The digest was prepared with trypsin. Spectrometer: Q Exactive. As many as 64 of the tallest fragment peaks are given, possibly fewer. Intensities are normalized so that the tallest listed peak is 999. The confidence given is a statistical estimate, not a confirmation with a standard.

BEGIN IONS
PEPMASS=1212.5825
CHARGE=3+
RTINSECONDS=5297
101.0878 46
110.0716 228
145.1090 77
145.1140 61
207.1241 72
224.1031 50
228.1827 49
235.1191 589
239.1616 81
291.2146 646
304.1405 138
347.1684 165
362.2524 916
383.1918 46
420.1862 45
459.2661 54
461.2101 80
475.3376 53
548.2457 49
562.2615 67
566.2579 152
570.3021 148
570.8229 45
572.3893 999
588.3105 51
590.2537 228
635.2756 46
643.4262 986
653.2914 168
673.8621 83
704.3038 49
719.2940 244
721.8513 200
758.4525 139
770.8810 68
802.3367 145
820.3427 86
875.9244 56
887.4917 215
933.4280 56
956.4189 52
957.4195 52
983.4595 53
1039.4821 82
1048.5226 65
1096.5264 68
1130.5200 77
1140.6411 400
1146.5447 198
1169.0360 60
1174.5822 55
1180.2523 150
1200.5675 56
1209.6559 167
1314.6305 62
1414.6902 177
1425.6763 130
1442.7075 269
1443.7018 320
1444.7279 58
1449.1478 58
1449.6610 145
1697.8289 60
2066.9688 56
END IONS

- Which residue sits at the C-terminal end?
  Lysine, symbol K.

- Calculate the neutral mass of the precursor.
  Applying (m/z − 1.00728) × 3 yields 3634.726 Da.

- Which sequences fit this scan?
  [iTRAQ4plex]-SDNEETLGRPAQPPNAGESPHS[Phospho]PGVEDAPIAK[iTRAQ4plex] - near certain, 98%

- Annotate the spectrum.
    110.0716 Imm-H
  145.1090 intact tag
  207.1241 internal PH-CO
  235.1191 internal PH
  291.2146 y1
  347.1684 b2
  362.2524 y2
  383.1918 internal PGVE
  461.2101 b3
  475.3376 y3
  562.2615 a4
  566.2579 internal PPNAGE
  570.8229 y10²⁺
  572.3893 y4
  590.2537 b4
  643.4262 y5
  673.8621 y12-H3PO4²⁺
  719.2940 b5
  721.8513 b12²⁺
  758.4525 y6
  802.3367 b6-H2O
  820.3427 b6
  875.9244 b15²⁺
  887.4917 y7
  933.4280 b7
  1039.4821 b19-NH3²⁺
  1048.5226 y20-H3PO4²⁺
  1096.5264 b20²⁺
  1140.6411 y10
  1146.5447 b9
  1209.6559 y11-H3PO4
  1314.6305 b11
  1425.6763 b12-NH3
  1442.7075 b12
  1443.7018 b12 M+1

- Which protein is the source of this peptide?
  LIM domain and actin-binding protein 1 (Lima1, Q9ERG0), residues 467 to 498.

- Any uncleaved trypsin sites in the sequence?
  No missed sites.

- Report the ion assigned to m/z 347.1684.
  The ion b2 accounts for m/z 347.1684: the first 2 residues (SD), charge 1+.

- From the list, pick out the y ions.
  y1, y2, y3, y4, y5, y6, y7 and y10.